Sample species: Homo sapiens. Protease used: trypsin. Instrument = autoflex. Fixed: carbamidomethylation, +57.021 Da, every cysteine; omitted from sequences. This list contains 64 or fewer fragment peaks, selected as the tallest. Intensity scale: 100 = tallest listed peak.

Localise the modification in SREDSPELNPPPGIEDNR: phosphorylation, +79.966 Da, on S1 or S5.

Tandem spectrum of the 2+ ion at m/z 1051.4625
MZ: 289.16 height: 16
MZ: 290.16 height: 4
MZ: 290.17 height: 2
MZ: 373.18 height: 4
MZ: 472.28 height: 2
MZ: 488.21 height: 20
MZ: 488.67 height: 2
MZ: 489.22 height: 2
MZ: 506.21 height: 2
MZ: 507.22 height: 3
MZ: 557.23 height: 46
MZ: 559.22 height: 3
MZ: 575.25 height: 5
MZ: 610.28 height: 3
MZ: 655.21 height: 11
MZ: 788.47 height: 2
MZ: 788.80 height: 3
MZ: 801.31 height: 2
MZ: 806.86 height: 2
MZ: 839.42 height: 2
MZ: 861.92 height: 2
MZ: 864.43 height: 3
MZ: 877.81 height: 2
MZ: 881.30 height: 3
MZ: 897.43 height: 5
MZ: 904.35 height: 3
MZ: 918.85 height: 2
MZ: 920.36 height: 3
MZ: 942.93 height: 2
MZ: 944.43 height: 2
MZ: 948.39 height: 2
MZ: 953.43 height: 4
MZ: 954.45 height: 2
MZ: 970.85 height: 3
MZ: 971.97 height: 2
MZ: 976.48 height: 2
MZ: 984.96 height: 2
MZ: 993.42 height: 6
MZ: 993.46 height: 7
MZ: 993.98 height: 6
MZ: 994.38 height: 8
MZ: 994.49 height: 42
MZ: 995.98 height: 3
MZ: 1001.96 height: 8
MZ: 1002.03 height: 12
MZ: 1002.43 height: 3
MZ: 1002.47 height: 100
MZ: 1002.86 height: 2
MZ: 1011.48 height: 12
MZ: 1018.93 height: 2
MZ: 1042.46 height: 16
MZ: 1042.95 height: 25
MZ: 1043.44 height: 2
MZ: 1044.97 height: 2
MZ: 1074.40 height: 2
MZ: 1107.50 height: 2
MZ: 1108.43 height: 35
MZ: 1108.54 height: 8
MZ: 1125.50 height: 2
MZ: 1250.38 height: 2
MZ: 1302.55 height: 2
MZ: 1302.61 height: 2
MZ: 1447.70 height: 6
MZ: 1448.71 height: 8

Checked against b3 at 373.18 and b4 at 488.21: S5 fits, no fit for S1. S5 is the site: SREDS[+79.9663]PELNPPPGIEDNR.

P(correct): 99%
Fragment assignments:
- y2, 289.16
- y8, 897.43
- y9, 994.49
- y10, 1108.54
- y13, 1447.70
- b3, 373.18
- b4, 488.21
- b5, 655.21
- b7, 881.30
- b8, 994.38
- b9, 1108.43
- b11, 1302.55
- y9-18, 976.48
- b5-98, 557.23
- b10-98, 1107.50
- precursor-98^2+, 1002.47
- precursor-18^2+, 1042.46
- precursor-17^2+, 1042.95
- y13 M+1, 1448.71